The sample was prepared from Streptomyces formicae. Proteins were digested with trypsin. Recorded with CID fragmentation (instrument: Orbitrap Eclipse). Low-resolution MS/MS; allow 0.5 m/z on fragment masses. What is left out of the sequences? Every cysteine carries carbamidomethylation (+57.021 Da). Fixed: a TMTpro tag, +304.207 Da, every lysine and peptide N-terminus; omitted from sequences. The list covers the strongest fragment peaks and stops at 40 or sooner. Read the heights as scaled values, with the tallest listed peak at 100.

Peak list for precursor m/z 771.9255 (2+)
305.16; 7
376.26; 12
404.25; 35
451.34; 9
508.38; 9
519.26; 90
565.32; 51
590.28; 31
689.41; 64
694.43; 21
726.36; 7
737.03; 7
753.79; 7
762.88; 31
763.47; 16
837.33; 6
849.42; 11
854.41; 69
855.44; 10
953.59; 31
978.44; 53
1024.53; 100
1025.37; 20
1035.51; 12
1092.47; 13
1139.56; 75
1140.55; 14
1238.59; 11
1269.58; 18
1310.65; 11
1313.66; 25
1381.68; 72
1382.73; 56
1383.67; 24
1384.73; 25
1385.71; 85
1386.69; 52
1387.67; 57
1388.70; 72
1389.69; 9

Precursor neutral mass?
With 1.00728 as the proton mass, (m/z − 1.00728) × 2 = 1541.836 Da.

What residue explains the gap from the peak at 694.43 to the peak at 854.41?
Spacing 159.98 -> cysteine (C) with carbamidomethylation, residue mass 160.03.

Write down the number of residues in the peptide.
It contains 9 residues.

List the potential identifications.
VDAVCEGGK
Reliability: very high, 99%
Close rivals: none in contention

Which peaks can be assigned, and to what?
376.26,a1
404.25,b1
451.34,y1
508.38,y2
519.26,b2
565.32,y3
590.28,b3
689.41,b4
694.43,y4
762.88,prec-H2O^2
837.33,y5-NH3
849.42,b5
854.41,y5
855.44,y5+i
953.59,y6
978.44,b6
1024.53,y7
1025.37,y7+i
1035.51,b7
1092.47,b8
1139.56,y8
1140.55,y8+i

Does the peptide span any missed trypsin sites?
Zero.

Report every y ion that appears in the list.
y1, y2, y3, y4, y5, y6, y7 and y8.

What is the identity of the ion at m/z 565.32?
m/z 565.32 is assigned as y3, that is, the last 3 residues (GGK), charge 1+.